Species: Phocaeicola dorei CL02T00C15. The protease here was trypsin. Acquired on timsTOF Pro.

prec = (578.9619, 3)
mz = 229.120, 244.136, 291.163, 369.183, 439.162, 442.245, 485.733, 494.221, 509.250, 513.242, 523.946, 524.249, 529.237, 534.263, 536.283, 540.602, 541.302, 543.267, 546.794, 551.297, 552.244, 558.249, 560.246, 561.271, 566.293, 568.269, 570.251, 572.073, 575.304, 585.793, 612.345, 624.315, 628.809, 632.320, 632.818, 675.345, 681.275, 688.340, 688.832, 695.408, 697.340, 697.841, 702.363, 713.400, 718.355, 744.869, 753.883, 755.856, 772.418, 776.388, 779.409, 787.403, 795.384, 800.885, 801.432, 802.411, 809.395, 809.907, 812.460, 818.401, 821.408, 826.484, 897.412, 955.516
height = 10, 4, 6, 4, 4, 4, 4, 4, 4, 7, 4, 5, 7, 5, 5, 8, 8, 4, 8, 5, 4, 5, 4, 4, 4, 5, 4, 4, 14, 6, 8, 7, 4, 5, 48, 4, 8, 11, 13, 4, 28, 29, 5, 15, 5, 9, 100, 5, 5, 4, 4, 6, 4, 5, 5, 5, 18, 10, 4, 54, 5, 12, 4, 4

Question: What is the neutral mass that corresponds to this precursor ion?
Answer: 1733.864 Da = 3 × (m/z − 1.00728).

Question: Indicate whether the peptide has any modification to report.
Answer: Yes. Reportable: deamidation on N5.

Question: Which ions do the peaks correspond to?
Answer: b2 229.120; y3 291.163; y5 541.302; y10++ 546.794; y11-H2O++ 566.293; b5-H2O 568.269; y11++ 575.304; y6 612.345; y12-NH3++ 624.315; y12++ 632.818; y13-H2O++ 688.340; y13-NH3++ 688.832; y13++ 697.340; y13++ M+1 697.841; y7 713.400; y14-H2O++ 744.869; y14++ 753.883; y15-H2O++ 809.395; y15++ 818.401; y8 826.484; y9 955.516

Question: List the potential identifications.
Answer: VELEN(deam)GHEITAHISGK (confident, 99%)

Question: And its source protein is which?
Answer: Translation initiation factor IF-1 (infA, A0A076IUG0), residues 24 to 39.